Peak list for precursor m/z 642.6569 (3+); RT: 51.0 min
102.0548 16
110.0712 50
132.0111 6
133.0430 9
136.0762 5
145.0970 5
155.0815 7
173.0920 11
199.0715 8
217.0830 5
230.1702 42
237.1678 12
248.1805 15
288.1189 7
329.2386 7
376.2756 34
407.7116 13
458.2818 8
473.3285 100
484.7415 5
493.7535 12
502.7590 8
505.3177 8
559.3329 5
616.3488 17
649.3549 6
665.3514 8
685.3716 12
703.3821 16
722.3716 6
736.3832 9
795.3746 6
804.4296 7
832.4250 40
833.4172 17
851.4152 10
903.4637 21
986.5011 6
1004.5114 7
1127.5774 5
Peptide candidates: no peptide assigned

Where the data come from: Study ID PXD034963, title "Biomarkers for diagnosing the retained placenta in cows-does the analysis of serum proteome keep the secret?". Organism: Bos taurus. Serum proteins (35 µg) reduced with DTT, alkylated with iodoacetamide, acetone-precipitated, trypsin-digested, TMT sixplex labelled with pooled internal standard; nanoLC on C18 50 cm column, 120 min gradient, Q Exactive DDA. The sample: material: serum; time: 12-24 h after calving; mixed groups: retained placenta and physiologic puerperium samples plus pooled internal standard. The peptides result from digestion with trypsin. Measurements were performed with Q Exactive as the instrument.